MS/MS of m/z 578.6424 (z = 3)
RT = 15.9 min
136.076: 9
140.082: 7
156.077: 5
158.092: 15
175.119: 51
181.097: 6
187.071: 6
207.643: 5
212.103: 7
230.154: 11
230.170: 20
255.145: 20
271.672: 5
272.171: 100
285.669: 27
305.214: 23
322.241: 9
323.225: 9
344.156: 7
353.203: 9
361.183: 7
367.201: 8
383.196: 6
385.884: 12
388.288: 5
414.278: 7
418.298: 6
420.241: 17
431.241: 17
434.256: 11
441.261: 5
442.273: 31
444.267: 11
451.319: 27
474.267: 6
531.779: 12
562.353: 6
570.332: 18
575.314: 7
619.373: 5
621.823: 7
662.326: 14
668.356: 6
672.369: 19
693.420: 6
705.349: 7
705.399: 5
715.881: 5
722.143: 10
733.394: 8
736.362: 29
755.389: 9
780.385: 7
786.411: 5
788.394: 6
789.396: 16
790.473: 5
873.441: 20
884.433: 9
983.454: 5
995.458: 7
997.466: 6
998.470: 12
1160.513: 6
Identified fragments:
158.09 → y1-NH3
175.12 → y1
181.10 → y3^2
305.21 → whole tag
344.16 → y3-NH3
361.18 → y3
418.30 → b1
431.24 → b5^2
474.27 → y4
531.78 → b7^2
575.31 → y5
621.82 → b9-H2O^2
672.37 → y6
715.88 → b11^2
786.41 → y7
873.44 → y8
1160.51 → y11
Proposed sequence: (tmtpro)-LRDGDSNPTLGER - high
Formula: C65[13C]7H121N21[15N]2O26
Intensity explained: 27%
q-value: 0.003
Neutral mass: 1732.905 Da

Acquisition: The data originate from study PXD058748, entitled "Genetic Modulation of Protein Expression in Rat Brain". The sample is from Rattus norvegicus. Sample conditions: material: whole brain. Protein cleavage by trypsin. Data were collected with HCD fragmentation on Orbitrap Fusion.